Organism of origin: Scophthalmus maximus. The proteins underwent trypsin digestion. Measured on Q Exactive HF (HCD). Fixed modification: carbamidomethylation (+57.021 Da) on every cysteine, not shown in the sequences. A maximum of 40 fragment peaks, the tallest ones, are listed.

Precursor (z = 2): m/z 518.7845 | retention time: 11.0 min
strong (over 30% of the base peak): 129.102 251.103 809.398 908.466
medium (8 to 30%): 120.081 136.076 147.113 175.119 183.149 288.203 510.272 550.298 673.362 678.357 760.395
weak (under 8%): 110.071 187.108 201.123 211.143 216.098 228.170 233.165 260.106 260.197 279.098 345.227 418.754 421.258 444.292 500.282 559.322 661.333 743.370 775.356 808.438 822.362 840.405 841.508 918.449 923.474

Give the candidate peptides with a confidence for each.
KVMQEFVR
Confidence: confident

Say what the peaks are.
y1 +R (175.119) | y3 +FV (421.258) | y4 +E (550.298) | y5 +Q (678.357) | y6 +M (809.398) | y7 +V (908.466) | b2 +KV (228.170) | y5-NH3 (661.333) | b2-NH3 (211.143) | precursor-NH3++ (510.272) | internal MQ (260.106) | immonium F (120.081)
Probably co-isolated: DYSNDVVAR (2+), giving b2 (279.098) | y3 (345.227) | y4 (444.292) | y5 (559.322) | y6 (673.362) | y7 (760.395)